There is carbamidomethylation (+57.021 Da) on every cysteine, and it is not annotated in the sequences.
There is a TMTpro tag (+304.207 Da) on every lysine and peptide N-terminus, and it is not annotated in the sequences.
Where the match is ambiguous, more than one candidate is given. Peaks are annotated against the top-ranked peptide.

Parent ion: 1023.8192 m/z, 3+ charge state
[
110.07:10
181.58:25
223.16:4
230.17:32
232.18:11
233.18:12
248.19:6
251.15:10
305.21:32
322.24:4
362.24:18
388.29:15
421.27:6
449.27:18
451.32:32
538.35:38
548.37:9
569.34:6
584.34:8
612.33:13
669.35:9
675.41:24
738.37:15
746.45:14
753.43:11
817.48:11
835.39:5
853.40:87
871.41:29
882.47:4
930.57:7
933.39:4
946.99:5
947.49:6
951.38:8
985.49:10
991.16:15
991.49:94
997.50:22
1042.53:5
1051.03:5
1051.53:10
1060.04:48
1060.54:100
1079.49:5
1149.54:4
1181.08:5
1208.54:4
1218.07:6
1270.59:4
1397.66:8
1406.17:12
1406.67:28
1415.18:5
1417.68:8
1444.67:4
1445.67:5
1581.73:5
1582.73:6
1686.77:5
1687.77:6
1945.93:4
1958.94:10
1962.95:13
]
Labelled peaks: 451.32: y(1), 538.35: y(2), 675.41: y(3), 746.45: y(4), 817.48: y(5), 930.57: y(6), 753.43: y(10) 2+, 882.47: y(12) 2+, 946.99: y(13) 2+, 1060.04: y(15) 2+, 362.24: b(1), 449.27: b(2), 612.33: b(3), 669.35: b(4), 951.38: b(6), 1051.03: y(15)-H2O 2+, 1051.53: y(15)-NH3 2+, 738.37: b(5)-H3PO4, 853.40: b(6)-H3PO4, 1079.49: b(8)-H3PO4, 1208.54: b(9)-H3PO4, 421.27: a(2), 584.34: a(3), 991.16: parent-H3PO4 3+, 110.07: imm H, 305.21: intact tag, 947.49: y(13) 2+ isotope, 1060.54: y(15) 2+ isotope
Candidates, best first:
1. GSYGS[+79.9663]DPEEEEYRQQLAAHSK (prob. 99%)
Modifications: phosphorylation on S5 | Elemental formula: C116[13C]14H200N31[15N]4O48P | Calculated monoisotopic mass: 3068.4374 Da | Error: -0.5 ppm | Share of listed intensity explained: 56% | Protein: Tight junction protein 2 (Tjp2, Q9Z0U1) | Position in protein: 1132-1152 | Organism: Mus musculus | Stretches of unproven order: S5-D6, P7-E8, Y12-Q15

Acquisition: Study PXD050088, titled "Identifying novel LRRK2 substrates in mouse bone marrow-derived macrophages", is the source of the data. Taxon: Mus musculus. The proteins underwent trypsin digestion. Mass spectrometer: Orbitrap Eclipse. Fragmentation method: HCD.